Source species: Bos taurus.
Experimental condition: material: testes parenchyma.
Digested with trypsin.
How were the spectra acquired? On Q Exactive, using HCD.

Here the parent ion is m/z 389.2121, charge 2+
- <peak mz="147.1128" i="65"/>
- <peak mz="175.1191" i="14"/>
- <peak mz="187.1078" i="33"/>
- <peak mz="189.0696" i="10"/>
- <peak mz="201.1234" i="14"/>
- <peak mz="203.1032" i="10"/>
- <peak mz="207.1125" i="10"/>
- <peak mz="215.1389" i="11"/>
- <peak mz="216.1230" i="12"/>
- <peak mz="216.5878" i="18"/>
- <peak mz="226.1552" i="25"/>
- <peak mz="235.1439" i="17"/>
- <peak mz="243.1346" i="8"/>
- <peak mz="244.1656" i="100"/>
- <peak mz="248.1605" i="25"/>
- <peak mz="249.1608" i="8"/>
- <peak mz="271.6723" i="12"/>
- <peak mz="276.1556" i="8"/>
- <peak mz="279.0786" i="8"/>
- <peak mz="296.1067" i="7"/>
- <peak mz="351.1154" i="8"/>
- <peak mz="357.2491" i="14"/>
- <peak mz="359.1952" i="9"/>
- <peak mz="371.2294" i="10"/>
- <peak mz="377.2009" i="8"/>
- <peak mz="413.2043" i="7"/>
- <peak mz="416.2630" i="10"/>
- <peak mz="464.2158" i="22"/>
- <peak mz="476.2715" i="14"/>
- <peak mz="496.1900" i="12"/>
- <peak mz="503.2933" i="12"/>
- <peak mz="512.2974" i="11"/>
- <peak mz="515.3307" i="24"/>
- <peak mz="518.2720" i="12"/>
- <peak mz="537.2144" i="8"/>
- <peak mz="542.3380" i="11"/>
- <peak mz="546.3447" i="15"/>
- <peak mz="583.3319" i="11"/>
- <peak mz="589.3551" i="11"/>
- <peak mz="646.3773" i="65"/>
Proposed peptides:
#1 MGLVETK (99%)
Modified residues: none | Monoisotopic mass: 776.4102 Da | Precursor mass error: -0.7 ppm | Taxon: Bos taurus
Interpreted peaks:
y1	147.1128
b2	189.0696
y2	248.1605
y3-H2O	359.1952
y3	377.2009
y4	476.2715
y5	589.3551
y6	646.3773